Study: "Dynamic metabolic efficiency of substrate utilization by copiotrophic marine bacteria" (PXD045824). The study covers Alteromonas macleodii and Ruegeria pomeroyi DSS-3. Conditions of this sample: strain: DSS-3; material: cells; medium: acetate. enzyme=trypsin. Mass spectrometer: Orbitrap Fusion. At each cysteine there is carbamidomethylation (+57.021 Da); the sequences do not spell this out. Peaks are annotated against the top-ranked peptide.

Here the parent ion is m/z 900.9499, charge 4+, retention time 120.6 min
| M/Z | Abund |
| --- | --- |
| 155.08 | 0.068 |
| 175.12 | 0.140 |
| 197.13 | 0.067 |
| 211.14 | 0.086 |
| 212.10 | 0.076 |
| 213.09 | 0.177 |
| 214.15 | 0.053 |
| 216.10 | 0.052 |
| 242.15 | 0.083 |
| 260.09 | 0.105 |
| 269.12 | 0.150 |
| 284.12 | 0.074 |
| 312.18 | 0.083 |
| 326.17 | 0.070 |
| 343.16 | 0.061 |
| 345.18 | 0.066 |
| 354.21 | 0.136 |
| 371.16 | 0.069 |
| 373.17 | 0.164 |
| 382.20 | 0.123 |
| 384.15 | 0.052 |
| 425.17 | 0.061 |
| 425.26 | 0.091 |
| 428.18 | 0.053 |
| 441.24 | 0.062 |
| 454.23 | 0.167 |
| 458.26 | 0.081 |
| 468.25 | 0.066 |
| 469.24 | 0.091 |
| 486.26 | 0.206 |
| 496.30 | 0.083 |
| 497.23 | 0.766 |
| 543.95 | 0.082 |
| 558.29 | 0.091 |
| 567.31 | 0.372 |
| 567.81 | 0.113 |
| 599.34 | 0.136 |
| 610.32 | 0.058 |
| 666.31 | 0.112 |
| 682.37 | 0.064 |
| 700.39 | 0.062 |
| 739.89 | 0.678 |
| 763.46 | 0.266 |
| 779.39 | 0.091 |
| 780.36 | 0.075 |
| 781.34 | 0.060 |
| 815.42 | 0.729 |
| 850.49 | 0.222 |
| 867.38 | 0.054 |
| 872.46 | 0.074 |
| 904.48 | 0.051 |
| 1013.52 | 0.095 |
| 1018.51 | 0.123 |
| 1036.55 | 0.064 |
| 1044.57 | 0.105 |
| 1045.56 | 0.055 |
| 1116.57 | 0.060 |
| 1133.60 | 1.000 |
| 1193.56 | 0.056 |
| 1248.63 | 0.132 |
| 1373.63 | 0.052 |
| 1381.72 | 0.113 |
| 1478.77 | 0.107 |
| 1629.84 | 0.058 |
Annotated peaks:
175.12 → y1+
312.18 → y2+
425.26 → y3+
496.30 → y4+
763.46 → y7+
850.49 → y8+
1036.55 → y10+
1133.60 → y11+
567.31 → y11++
1248.63 → y12+
1629.84 → y17+
815.42 → y17++
543.95 → y17+++
260.09 → b3+
373.17 → b4+
486.26 → b5+
599.34 → b6+
700.39 → b7+
1193.56 → b11+
1116.57 → y11-NH3+
558.29 → y11-H2O++
468.25 → b5-H2O+
682.37 → b7-H2O+
345.18 → a4+
458.26 → a5+
155.08 → internal PG
197.13 → internal PV
211.14 → internal LP
212.10 → internal PGG
213.09 → internal DP
214.15 → internal LQ-CO
216.10 → internal SQ
242.15 → internal LQ
269.12 → internal PGGG
284.12 → internal PGE
326.17 → internal PDL
343.16 → internal GGID
371.16 → internal PGES
425.17 → internal DPDP
454.23 → internal PDLQ
497.23 → internal PGGGID
666.31 → internal PDPDLQ
Suggested sequence: GSDLLLTSQYDPDPDLQLPGGGIDPGESPVAALHR
Estimated confidence: probable, 90%
Elemental formula: C157H246N42O55
Mass error: -1.1 ppm
Explained intensity: 73%
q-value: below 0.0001
Source protein: Hydrolase, NUDIX family (SPO0023, Q5LWH8)
Position in protein: 28-62
Observed mass: 3599.770 Da
Residues whose order the peaks leave open: G1-D3, S8-D11, P12-L18, P19-I23, G26-E27, P29-A31